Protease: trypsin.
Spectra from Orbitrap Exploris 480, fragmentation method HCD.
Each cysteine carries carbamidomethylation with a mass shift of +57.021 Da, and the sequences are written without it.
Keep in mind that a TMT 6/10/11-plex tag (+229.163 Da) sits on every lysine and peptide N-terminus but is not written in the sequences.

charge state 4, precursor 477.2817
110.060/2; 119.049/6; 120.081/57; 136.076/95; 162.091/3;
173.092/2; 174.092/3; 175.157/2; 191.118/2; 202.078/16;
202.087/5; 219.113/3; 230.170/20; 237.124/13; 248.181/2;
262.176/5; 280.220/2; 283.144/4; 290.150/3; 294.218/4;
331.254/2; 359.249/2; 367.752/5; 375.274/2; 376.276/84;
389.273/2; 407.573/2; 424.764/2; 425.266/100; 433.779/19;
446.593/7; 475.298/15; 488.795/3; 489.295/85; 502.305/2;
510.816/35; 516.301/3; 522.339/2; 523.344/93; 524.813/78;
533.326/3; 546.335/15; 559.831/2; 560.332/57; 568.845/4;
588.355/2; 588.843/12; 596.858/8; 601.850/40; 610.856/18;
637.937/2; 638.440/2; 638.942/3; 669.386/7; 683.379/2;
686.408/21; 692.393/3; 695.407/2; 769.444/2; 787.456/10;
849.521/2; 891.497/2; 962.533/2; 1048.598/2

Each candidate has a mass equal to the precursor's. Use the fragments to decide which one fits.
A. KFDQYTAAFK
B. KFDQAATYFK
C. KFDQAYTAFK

B: KFDQAATYFK.

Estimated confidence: almost certain
Fragment assignments: immonium F = 120.081, immonium Y = 136.076, int AT = 173.092, intact tag = 230.170, y(2)++ = 262.176, b(1)++ = 294.218, y(1)-NH3+ = 359.249, b(2)++ = 367.752, y(1)+ = 376.276, b(3)++ = 425.266, b(4)++ = 489.295, b(5)-NH3++ = 516.301, y(2)+ = 523.344, b(5)++ = 524.813, b(6)++ = 560.332, b(7)-H2O++ = 601.850, b(7)++ = 610.856, y(3)-NH3+ = 669.386, b(8)-H2O++ = 683.379, y(3)+ = 686.408, b(8)++ = 692.393, y(4)-H2O+ = 769.444, y(4)+ = 787.456, b(3)+ = 849.521